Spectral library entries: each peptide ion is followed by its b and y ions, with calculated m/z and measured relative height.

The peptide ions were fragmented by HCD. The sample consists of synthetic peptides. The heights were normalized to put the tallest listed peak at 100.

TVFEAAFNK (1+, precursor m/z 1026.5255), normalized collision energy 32
147.113 [18] "y1"
201.123 [54] "b2"
261.156 [62] "y2"
348.192 [26] "b3"
408.224 [100] "y3"
477.234 [56] "b4"
479.261 [88] "y4"
548.271 [52] "b5"
550.298 [68] "y5"
619.309 [53] "b6"
679.341 [31] "y6"
766.377 [14] "b7"
826.409 [49] "y7"

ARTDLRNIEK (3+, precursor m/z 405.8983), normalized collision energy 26
147.113 [15] "y1"
228.146 [2] "b2"
276.155 [2] "y2"
357.206 [3] "b6^2"
386.737 [100] "y6^2"
414.228 [15] "b7^2"
444.220 [76] "b4"
470.770 [18] "b8^2"
494.775 [1] "y8^2"
503.282 [2] "y4"
535.291 [60] "b9^2"

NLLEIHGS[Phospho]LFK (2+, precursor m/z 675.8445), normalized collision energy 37
147.113 [42] "y1"
228.134 [100] "b2"
294.181 [32] "y2"
341.218 [56] "b3"
470.261 [20] "b4"
768.344 [10] "y6"

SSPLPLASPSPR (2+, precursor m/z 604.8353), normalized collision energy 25
175.071 [3] "b2"
272.124 [11] "b3"
385.208 [15] "b4"
412.735 [55] "y8^2"
456.257 [5] "y4"
469.277 [2] "y9^2"
517.803 [44] "y10^2"
543.289 [10] "y5"
561.319 [2] "y11^2"
614.326 [9] "y6"
666.382 [2] "b7"
727.410 [3] "y7"
824.462 [100] "y8"
937.547 [4] "y9"
1034.599 [7] "y10"

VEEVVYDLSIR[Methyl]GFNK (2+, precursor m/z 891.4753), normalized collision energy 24
147.113 [5] "y1"
229.118 [25] "b2"
261.156 [8] "y2"
358.161 [52] "b3"
457.229 [69] "b4"
465.246 [18] "y4"
556.298 [45] "b5"
613.830 [9] "y10^2"
635.362 [9] "y5"
663.364 [18] "y11^2"
712.898 [33] "y12^2"
719.361 [8] "b6"
748.446 [17] "y6"
777.420 [69] "y13^2"
818.422 [5] "b14^2"
834.388 [31] "b7"
835.478 [34] "y7"
841.941 [16] "y14^2"
947.472 [8] "b8"
948.562 [62] "y8"
1063.589 [50] "y9"
1226.653 [100] "y10"
1317.705 [18] "b11"
1325.721 [52] "y11"
1424.790 [8] "y12"
1521.795 [13] "b13"
1635.838 [7] "b14"

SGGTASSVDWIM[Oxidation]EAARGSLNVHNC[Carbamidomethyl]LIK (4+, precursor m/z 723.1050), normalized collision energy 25
145.061 [8] "b2"
147.113 [5] "y1"
202.082 [11] "b3"
260.197 [3] "y2"
303.130 [18] "b4"
374.167 [13] "b5"
392.710 [3] "y6^2"
461.199 [4] "b6"
555.808 [1] "y9^2"
610.310 [7] "y16^3"
647.299 [3] "b8"
647.354 [4] "y5"
648.005 [7] "y17^3"
705.885 [3] "y12^2"
710.031 [13] "y18^3"
741.404 [3] "y13^2"
748.374 [37] "y19^3"
762.326 [1] "b9"
776.922 [3] "y14^2"
781.396 [30] "y20^3"
784.413 [8] "y6"
810.407 [49] "y21^3"
839.418 [100] "y22^3"
841.444 [9] "y15^2"
863.097 [53] "y23^3"
883.482 [4] "y7"
896.779 [7] "y24^3"
914.961 [18] "y16^2"
915.786 [9] "y25^3"
934.794 [1] "y26^3"
971.503 [13] "y17^2"
997.525 [4] "y8"
1064.543 [8] "y18^2"
1122.057 [16] "y19^2"
1171.591 [3] "y20^2"
1215.107 [3] "y21^2"
1258.623 [1] "y22^2"

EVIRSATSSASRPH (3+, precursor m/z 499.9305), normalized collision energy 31
156.077 [100] "y1"
253.130 [8] "y2"
284.154 [9] "y5^2"
327.670 [22] "y6^2"
371.186 [9] "y7^2"
496.263 [44] "y4"
500.744 [18] "y10^2"
567.300 [64] "y5"
578.794 [7] "y11^2"
623.331 [8] "b12^2"
635.337 [45] "y12^2"
654.332 [40] "y6"
656.373 [9] "b6"
741.364 [30] "y7"
757.420 [12] "b7"
844.452 [10] "b8"

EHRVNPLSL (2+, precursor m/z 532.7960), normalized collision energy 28
132.102 [9] "y1"
219.134 [42] "y2"
267.109 [4] "b2"
318.664 [25] "b5^2"
332.218 [1] "y3"
367.191 [100] "b6^2"
423.210 [3] "b3"
423.733 [41] "b7^2"
429.271 [15] "y4"
467.249 [50] "b8^2"
468.275 [2] "y8^2"
522.278 [5] "b4"
636.321 [69] "b5"
733.374 [1] "b6"
798.483 [7] "y7"
846.458 [45] "b7"
933.490 [9] "b8"